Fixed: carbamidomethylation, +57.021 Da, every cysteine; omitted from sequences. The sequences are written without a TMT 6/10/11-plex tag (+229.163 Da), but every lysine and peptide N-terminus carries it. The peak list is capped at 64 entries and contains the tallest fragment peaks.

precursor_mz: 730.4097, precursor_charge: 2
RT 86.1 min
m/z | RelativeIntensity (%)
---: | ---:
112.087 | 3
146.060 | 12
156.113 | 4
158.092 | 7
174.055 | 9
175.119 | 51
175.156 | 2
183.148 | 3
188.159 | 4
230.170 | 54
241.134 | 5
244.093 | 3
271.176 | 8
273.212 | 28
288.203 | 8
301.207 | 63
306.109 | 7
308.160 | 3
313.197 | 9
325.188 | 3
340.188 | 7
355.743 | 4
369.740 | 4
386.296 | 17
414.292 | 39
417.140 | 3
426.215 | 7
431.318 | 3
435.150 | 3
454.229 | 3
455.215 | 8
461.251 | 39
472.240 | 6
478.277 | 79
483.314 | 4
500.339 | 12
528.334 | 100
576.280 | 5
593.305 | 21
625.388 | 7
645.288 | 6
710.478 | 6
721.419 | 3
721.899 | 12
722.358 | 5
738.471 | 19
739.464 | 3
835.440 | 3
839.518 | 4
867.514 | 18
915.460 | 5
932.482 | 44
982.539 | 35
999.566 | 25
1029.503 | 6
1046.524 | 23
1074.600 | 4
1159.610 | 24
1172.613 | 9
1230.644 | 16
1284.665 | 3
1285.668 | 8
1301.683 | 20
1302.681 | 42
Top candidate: ALNPLEDW(kyn)LR, probability 0.90
PTMs: oxidation to kynurenine on W8
Chemical formula: C63[13C]4H107N16[15N]O19
Precursor error: +1.0 ppm
Intensity explained: 79%
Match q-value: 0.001
Source protein: Valine--tRNA ligase (Vars1, Q9Z1Q9)
Residues: 138-147
Organism: Mus musculus
Observed mass: 1458.805 Da
Order taken from the database: none
Peak annotations: 112.087 -> imm R-NH3 | 158.092 -> y1-NH3 | 175.119 -> y1 | 230.170 -> whole tag | 271.176 -> y2-NH3 | 273.212 -> a1 | 288.203 -> y2 | 301.207 -> b1 | 306.109 -> DW(kyn) internal | 325.188 -> LNP internal | 340.188 -> PLE internal | 386.296 -> a2 | 414.292 -> b2 | 417.140 -> EDW(kyn)-H2O internal | 435.150 -> EDW(kyn) internal | 454.229 -> NPLE internal | 455.215 -> PLED internal | 461.251 -> y3-NH3 | 478.277 -> y3 | 500.339 -> a3 | 528.334 -> b3 | 576.280 -> y4-NH3 | 593.305 -> y4 | 625.388 -> b4 | 645.288 -> PLEDW(kyn) internal | 710.478 -> a5 | 721.899 -> parent-NH3(2+) | 738.471 -> b5 | 839.518 -> a6 | 867.514 -> b6 | 915.460 -> y7-NH3 | 932.482 -> y7 | 982.539 -> b7 | 1029.503 -> y8-NH3 | 1046.524 -> y8 | 1159.610 -> y9 | 1172.613 -> b8

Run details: Species in the dataset: Homo sapiens and Mus musculus. Sample details: method: TMT isobaric labelling, high pH reversed-phase fractionation, nanoLC-MS/MS DDA; fraction: fraction 3. The proteins had been digested by trypsin. Method used for fragmentation: HCD.